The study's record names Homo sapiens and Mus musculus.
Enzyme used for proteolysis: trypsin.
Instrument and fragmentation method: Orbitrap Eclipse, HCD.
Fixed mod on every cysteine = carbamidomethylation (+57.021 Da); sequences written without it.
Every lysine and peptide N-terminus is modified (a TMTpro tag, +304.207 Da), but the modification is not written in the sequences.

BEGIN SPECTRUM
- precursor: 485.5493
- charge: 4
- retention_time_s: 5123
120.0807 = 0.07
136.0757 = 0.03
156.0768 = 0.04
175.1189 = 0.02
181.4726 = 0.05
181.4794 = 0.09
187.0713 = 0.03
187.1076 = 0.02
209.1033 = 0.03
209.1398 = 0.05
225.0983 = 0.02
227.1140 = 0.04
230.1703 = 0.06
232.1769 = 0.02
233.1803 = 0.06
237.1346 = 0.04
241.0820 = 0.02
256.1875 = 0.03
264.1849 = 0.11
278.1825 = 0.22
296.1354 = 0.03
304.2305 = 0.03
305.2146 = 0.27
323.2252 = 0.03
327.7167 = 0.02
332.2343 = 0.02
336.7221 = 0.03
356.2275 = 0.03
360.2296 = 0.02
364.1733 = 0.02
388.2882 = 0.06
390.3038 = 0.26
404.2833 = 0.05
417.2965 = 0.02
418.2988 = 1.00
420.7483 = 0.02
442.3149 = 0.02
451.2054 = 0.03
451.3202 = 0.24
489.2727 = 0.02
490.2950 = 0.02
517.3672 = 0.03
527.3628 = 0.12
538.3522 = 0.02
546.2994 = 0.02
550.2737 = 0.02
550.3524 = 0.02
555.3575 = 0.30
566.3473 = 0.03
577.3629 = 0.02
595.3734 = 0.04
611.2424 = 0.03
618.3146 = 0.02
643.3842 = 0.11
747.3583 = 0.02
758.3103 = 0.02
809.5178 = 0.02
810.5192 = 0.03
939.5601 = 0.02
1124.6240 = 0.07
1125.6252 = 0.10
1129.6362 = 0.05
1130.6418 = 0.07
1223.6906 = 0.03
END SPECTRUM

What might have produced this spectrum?
LHVGEESKK (0.99)

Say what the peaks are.
b1+ 418.2988 | b2+ 555.3575 | tag ion 305.2146 | a1+ 390.3038 | y1+ 451.3202 | b2++ 278.1825 | a2+ 527.3628 | y6++ 643.3842 | int HV-CO 209.1398 | int HV 237.1346 | int GE 187.0713 | b4++ 356.2275 | y4++ 550.3524 | b3++ 327.7167 | y2++ 442.3149 | b5++ 420.7483

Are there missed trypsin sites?
Number missed: 1, directly after K8.

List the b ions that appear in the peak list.
b1, b2, b3, b4 and b5.

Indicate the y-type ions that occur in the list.
y1, y2, y4 and y6.